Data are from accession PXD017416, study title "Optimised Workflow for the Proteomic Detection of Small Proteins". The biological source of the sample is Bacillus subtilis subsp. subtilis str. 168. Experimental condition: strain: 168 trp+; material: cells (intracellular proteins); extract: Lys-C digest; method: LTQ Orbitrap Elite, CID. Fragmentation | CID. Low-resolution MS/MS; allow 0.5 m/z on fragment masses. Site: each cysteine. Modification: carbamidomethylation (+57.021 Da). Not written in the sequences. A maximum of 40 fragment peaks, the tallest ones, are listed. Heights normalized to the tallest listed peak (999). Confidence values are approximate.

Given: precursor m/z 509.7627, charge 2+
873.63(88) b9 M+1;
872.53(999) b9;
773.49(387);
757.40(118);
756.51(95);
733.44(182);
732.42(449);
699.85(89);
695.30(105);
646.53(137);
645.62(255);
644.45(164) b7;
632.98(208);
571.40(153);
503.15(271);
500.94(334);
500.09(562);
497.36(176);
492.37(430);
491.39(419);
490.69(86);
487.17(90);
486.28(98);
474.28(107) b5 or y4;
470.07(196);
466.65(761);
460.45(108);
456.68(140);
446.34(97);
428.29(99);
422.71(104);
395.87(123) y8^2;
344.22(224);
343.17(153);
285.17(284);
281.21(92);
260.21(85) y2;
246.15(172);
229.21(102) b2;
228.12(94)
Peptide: NNGSTAVDLK
Chance of being right: 99%
Monoisotopic mass: 1017.5091 Da | Intensity explained: 19% | Backbone bonds with an ion: 4 of 9 | Protein match: Endoglucanase (egl, A0A2R4KNC3) | Organism: Bacillus subtilis | Residues whose order the peaks leave open: G3-V7